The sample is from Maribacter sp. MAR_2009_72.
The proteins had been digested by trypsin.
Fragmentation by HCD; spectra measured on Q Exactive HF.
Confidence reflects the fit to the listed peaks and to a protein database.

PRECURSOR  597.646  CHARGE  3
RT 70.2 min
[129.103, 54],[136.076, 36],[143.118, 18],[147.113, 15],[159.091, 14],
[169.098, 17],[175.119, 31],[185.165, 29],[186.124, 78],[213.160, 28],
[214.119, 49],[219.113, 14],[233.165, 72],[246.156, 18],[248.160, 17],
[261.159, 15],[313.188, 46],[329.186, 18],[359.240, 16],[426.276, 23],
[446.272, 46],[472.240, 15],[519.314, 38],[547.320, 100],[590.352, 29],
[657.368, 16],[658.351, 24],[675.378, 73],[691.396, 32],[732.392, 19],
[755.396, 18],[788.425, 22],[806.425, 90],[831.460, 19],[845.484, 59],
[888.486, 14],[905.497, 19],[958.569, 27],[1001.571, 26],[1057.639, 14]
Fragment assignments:
y1-18 129.103
y1 147.113
a2 186.124
b2 214.119
y2 248.160
b3 313.188
b4 426.276
y5 519.314
y6 590.352
y7 691.396
b7 755.396
y8-18 788.425
y8 806.425
y9 905.497
Interpretation: NVVLVDDMVDTAGTLTK (confidence 99%)
PTMs: none
Calculated mass: 1789.9132 Da
Bonds covered: 11 of 16
Stretches of unproven order: N1-V2, V5-D7, G13-L15
Apparently also in the isolation window: FLDDKLVLGLQTSIAR, charge 3, m/z 597.01; its peaks: y1 175.119, y2 246.156, b2 261.159, y3 359.240, y4 446.272, y5 547.320, y6 675.378, b6 732.392, b7 831.460, y8 845.484, y9 958.569, b9 1001.571, y10 1057.639